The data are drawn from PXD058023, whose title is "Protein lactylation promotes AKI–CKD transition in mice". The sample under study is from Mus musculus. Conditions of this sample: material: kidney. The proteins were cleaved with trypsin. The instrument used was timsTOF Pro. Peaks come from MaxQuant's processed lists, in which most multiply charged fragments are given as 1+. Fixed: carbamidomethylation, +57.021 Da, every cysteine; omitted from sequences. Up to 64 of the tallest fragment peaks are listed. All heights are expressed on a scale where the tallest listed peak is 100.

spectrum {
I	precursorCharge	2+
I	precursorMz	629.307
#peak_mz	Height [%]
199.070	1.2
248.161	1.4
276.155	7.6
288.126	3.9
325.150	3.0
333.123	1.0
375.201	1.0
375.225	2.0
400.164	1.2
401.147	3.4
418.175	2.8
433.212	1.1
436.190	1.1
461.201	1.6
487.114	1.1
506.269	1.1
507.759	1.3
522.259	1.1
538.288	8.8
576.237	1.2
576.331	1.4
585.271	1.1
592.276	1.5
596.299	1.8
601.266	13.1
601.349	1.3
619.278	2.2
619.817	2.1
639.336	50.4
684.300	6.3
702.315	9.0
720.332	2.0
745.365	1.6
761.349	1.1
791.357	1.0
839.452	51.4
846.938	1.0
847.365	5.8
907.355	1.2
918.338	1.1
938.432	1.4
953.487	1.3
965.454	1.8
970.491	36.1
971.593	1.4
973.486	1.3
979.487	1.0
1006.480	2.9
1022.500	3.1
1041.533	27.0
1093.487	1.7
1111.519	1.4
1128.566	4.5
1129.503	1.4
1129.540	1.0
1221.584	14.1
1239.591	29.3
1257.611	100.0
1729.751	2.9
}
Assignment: ESAMK(lac)TYVEK - good, 90%
Modifications: lactylation on K5
Chemical formula: C54H88N12O20S
Calculated monoisotopic mass: 1256.5959 Da
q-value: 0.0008
Protein's organism: Mus musculus
Fragment annotation:
276.155,y2
375.225,y3
538.288,y4
639.336,y5
839.452,y6
970.491,y7
1041.533,y8
1128.566,y9
619.278,b5
720.332,b6
199.070,b2-H2O
401.147,b4-H2O
601.266,b5-H2O
702.315,b6-H2O
1093.487,b9-H2O
1257.611,parent
433.212,internal-MK(lac)T